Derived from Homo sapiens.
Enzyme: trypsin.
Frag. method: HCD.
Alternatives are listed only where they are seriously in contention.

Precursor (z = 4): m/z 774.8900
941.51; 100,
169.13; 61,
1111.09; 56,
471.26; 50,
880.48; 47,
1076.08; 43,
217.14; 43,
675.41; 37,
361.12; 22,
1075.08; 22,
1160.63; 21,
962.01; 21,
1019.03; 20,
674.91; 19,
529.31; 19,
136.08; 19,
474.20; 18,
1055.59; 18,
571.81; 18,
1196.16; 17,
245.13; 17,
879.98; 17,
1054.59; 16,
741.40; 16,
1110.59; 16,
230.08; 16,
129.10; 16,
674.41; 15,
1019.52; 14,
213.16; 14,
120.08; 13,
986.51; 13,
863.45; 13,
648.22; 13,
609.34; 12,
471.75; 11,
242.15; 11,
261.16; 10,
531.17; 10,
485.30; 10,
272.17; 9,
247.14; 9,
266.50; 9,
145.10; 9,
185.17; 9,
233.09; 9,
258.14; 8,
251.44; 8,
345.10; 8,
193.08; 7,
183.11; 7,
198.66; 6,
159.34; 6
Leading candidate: LMNDMTAVALNYGIYKQ(deam)DLPSLDEKPR [65%]; alternatively LMNDMTAVALN(deam)YGIYKQDLPSLDEKPR [20%]; alternatively LMN(deam)DMTAVALNYGIYKQDLPSLDEKPR [5%]
Same sequence; the site is what is uncertain.
Source protein: Heat shock protein 105 kDa (HSPH1, Q92598)
Precursor neutral mass: 3095.531 Da
Peak annotations (first sequence): 136.08 is imm. Y; 217.14 is a2; 230.08 is internal-ND; 242.15 is internal-AVA; 245.13 is b2; 272.17 is y2; 361.12 is internal-MND; 471.26 is y8^2; 474.20 is b4; 529.31 is y4; 880.48 is y15^2; 941.51 is y8; 962.01 is y16^2; 1019.03 is y17^2; 1054.59 is y9; 1055.59 is y9 M+1; 1111.09 is y19^2; 1160.63 is y20^2